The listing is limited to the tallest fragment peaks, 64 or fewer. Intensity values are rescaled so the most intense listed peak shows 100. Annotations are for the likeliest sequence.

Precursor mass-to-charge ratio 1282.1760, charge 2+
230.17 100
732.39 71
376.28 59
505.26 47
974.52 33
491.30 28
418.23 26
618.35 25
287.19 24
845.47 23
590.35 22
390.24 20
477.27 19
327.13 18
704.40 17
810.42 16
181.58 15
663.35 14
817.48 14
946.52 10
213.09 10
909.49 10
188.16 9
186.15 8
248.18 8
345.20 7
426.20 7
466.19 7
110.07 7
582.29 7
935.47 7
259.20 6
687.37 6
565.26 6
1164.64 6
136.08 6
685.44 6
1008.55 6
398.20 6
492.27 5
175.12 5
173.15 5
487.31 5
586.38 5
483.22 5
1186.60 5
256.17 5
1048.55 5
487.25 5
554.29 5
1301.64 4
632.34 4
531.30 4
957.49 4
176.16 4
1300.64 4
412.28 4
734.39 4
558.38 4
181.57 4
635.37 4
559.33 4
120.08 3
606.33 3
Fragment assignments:
m/z 376.28: y1 +K[TMT6plex]
m/z 491.30: y2 +D
m/z 606.33: y3 +N[Deamidated]
m/z 663.35: y4 +G
m/z 810.42: y5 +F
m/z 909.49: y6 +V
m/z 1008.55: y7 +V
m/z 1164.64: y9 +GV
m/z 287.19: b1 +[TMT6plex]-G
m/z 418.23: b2 +M
m/z 505.26: b3 +S
m/z 618.35: b4 +L
m/z 732.39: b5 +N
m/z 845.47: b6 +L
m/z 974.52: b7 +E
m/z 1186.60: b9 +PD
m/z 1300.64: b10 +N
m/z 487.25: b3-H2O
m/z 957.49: b7-NH3
m/z 259.20: a1
m/z 390.24: a2
m/z 477.27: a3
m/z 590.35: a4
m/z 704.40: a5
m/z 817.48: a6
m/z 946.52: a7
m/z 213.09: int PD
m/z 256.17: int VGV
m/z 327.13: int PDN
m/z 426.20: int PDNV
m/z 483.22: int PDNVG
m/z 582.29: int PDNVGV
m/z 120.08: immonium F
m/z 230.17: whole tag
m/z 1301.64: b10 isotope
Proposed peptides:
#1 [TMT6plex]-GMSLNLEPDNVGVVVFGN[Deamidated]DK[TMT6plex] 99%
Calculated monoisotopic mass: 2562.3405 Da | Share of listed intensity explained: 80% | Bonds covered: 17 of 19 | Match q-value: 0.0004 | Protein match: ATP synthase F(1) complex subunit alpha, mitochondrial (Atp5f1a, Q03265) | Location: 104-123 | Taxon: Mus musculus | Observed mass: 2562.337 Da | Stretches of unproven order: P8-D9, G12-V13

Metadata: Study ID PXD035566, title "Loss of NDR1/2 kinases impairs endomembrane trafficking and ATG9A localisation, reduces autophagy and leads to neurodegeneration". Taxon: Mus musculus. Conditions of this sample: strain: C57BL/6J background; material: hippocampus; time: postnatal day 20; extract: total proteome (phospho-enrichment flow-through), high-pH reversed-phase fraction; tmt mix: 5 control and 5 Ndr1/2 double knockout hippocampi; fraction: high-pH fraction 4. Proteolytic enzyme: trypsin. Recorded with HCD fragmentation (instrument: Orbitrap Eclipse).